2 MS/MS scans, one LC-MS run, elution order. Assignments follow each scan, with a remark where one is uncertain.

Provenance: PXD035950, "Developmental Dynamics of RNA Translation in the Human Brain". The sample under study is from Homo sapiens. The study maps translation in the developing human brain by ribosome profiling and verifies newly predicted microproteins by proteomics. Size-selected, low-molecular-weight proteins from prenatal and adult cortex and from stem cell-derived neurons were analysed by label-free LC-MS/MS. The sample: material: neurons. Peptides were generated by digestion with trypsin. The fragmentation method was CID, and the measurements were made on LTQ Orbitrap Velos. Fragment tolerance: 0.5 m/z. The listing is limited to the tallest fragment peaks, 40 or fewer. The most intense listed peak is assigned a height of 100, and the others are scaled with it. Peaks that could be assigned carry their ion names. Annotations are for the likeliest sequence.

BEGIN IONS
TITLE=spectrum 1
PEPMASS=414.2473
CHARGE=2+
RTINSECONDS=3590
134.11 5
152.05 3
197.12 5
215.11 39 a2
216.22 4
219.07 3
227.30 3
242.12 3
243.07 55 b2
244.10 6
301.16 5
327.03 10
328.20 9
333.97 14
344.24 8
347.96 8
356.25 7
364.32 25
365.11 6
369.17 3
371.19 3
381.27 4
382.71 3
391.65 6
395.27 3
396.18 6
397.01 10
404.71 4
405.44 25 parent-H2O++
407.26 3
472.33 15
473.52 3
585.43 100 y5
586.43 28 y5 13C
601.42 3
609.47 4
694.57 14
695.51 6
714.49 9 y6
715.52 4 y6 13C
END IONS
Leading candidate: IEVEIPK 0.30

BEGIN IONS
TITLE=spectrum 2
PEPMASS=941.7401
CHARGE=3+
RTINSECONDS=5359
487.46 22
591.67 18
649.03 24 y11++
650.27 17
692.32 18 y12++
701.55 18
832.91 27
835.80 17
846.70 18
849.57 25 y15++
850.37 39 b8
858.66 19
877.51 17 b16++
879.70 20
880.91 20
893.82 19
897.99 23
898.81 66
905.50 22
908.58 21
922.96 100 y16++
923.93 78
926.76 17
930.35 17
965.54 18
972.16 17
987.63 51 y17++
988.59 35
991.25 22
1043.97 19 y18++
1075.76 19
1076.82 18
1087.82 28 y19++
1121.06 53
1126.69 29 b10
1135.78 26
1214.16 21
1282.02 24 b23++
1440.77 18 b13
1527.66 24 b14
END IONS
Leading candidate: SEQSSMSIEFGQESPEQSLAM[+15.9949]DFSR 0.90
Formula: C116H179N31O47S2 | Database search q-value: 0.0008 | Protein: Microtubule-associated protein 1B (MAP1B, P46821) | Protein positions: 1640-1664